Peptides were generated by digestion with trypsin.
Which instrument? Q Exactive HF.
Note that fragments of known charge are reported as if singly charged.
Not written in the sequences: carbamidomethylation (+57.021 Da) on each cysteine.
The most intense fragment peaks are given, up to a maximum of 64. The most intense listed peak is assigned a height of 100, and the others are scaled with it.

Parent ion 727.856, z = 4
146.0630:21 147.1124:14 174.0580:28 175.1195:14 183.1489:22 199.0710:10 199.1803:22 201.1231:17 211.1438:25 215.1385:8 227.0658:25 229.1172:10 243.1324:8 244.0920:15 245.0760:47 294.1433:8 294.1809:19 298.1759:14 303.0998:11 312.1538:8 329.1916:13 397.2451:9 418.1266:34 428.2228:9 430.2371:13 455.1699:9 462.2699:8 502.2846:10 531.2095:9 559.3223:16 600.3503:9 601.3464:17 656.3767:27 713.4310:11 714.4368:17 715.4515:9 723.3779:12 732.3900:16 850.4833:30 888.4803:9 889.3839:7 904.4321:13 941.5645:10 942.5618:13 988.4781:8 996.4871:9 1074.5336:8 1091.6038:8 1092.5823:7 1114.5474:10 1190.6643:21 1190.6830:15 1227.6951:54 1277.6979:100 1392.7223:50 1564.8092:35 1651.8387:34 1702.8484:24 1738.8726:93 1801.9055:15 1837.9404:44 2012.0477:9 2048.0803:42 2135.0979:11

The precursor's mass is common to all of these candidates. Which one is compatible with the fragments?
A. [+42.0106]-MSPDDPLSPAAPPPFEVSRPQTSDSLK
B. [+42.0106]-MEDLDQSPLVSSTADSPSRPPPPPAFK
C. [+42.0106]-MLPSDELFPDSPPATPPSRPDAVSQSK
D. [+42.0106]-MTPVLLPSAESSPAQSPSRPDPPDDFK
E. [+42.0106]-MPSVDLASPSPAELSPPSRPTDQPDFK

Candidate B.

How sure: very high
Assigned peaks: 146.0630 [a1]; 147.1124 [y1]; 174.0580 [b1]; 183.1489 [int. PL-CO]; 201.1231 [int. DL-CO]; 211.1438 [int. PL]; 227.0658 [int. ED-H2O]; 229.1172 [int. DL]; 244.0920 [int. DQ]; 245.0760 [int. ED]; 294.1809 [y2]; 298.1759 [int. SPL]; 303.0998 [b2]; 397.2451 [int. SPLV]; 418.1266 [b3]; 428.2228 [int. SPSR]; 462.2699 [y4]; 531.2095 [b4]; 559.3223 [y5]; 656.3767 [y6]; 723.3779 [y14-H2O^2]; 732.3900 [y14^2]; 850.4833 [y8]; 1190.6643 [y11]; 1277.6979 [y12]; 1392.7223 [y13]; 1564.8092 [y15]; 1651.8387 [y16]; 1738.8726 [y17]; 1837.9404 [y18]; 2048.0803 [y20]; 2135.0979 [y21]